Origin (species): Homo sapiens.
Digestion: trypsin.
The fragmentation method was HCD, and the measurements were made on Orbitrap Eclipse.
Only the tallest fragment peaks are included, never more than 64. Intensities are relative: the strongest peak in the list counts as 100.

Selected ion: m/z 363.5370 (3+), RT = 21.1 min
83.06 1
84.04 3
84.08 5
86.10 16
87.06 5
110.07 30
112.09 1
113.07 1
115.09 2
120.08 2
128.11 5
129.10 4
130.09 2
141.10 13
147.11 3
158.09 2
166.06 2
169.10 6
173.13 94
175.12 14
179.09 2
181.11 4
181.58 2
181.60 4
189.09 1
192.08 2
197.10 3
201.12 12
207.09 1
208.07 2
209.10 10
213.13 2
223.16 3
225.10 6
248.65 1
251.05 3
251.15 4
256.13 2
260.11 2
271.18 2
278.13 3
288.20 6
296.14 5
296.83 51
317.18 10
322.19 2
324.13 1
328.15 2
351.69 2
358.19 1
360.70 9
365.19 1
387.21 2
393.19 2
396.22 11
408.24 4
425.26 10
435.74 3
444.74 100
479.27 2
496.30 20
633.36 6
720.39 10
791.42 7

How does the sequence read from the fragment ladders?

Precursor m/z 363.5370 at 3+ works out to 1087.589 Da neutral mass.

y ladder (C-terminus first), start = water + proton (19.018):
y1 175.12: +156.10 = R
y2 288.20: +113.08 = L/I
y3 425.26: +137.06 = H
y4 496.30: +71.04 = A
y5 633.36: +137.06 = H
y6 720.39: +87.03 = S
y7 791.42: +71.03 = A
From the final y ion to the whole peptide (MH+): 297.18 = a gap, not read here

Reading, N- to C-terminus: {297.18}ASHAHLR (unresolved stretches are given as masses). Each L may be isoleucine.

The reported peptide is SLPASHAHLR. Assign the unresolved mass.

SLP weighs 297.169, for the gap of 297.18.
Its calculated mass is 1087.589 Da, and the precursor gives 1087.589.

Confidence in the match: 0.99
Annotation:
immonium L/I: 86.10
immonium H: 110.07
immonium R-NH3: 112.09
int PA-CO: 141.10
y1-NH3: 158.09
int PA: 169.10
a2: 173.13
y1: 175.12
int HA-CO: 181.11
int SH-CO: 197.10
b2: 201.12
int SH-H2O: 207.09
int HA: 209.10
y3++: 213.13
int HL-CO: 223.16
int SH: 225.10
y4++: 248.65
int HL: 251.15
int PAS: 256.13
y2-NH3: 271.18
int ASH-H2O: 278.13
y2: 288.20
int ASH: 296.14
y8+++: 296.83
y5++: 317.18
int AHL: 322.19
y6-H2O++: 351.69
y6++: 360.70
y7-H2O++: 387.21
int PASH: 393.19
y7++: 396.22
y3-NH3: 408.24
y3: 425.26
y8-H2O++: 435.74
y8++: 444.74
y4-NH3: 479.27
y4: 496.30
y5: 633.36
y6: 720.39
y7: 791.42